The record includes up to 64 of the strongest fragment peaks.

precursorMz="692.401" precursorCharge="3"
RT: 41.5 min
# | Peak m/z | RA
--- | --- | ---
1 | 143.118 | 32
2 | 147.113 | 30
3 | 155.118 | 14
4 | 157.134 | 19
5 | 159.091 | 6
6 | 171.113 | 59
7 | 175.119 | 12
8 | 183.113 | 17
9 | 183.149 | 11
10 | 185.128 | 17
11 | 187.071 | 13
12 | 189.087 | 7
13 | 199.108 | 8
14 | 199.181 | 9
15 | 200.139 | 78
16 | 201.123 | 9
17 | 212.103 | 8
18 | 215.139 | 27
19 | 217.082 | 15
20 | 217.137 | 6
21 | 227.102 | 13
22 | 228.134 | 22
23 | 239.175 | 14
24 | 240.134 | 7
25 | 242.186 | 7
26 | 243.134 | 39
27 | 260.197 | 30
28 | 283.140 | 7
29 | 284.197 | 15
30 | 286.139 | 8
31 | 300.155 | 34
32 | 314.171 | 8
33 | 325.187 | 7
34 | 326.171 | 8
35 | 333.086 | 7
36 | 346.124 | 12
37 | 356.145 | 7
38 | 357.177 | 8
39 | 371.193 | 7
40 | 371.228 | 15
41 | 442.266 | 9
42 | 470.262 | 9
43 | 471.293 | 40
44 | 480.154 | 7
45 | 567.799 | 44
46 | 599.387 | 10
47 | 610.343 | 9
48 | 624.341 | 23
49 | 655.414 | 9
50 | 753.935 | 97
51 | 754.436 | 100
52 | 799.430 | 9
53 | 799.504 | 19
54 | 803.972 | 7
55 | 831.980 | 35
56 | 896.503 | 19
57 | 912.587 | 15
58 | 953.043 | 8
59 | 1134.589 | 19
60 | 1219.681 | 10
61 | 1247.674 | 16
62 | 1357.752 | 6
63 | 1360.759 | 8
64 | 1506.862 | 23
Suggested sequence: VALEGVPEENLRLPANIIK (prob. 0.90)
Formula: C93H159N25O28; Share of listed intensity explained: 46%; Backbone bonds with an ion: 8 of 18; From protein: Penicillin-binding protein 1A (mrcA, B6EM36); Location: 756-774; Measured neutral mass: 2074.181 Da
Marked peaks:
y1 +K: 147.113
y2 +I: 260.197
y6: 655.414
y13: 1506.862
y13(2+): 753.935
y15(2+) +GV: 831.980
y16(2+) +E: 896.503
y17(2+) +L: 953.043
b2 +VA: 171.113
b3 +L: 284.197
b5 +EG: 470.262
y2-H2O: 242.186
a2: 143.118
a5: 442.266
PAN internal: 283.140
EGV internal: 286.139
LEG internal: 300.155
ALE internal: 314.171
VPE internal: 326.171
PEE internal: 356.145
ENL internal: 357.177
ALEG internal: 371.193
y13(2+)+i: 754.436
Probable second peptide in the scan: NISEEFGC[Carbamidomethyl]DIISLKPNIK, 3+, precursor 693.03. Ions: b2 228.134, y4 471.293, y5 599.387, y7 799.504, y8 912.587, y12 1357.752

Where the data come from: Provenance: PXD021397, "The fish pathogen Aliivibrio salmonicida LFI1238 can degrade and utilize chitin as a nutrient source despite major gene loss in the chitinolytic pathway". The sample under study is from Aliivibrio salmonicida LFI1238. Sample details: strain: LFI1238; medium: minimal medium with 1% beta-chitin as sole carbon source; time: mid-exponential phase. enzyme=trypsin. Mass spectrometer Q Exactive, fragmentation HCD.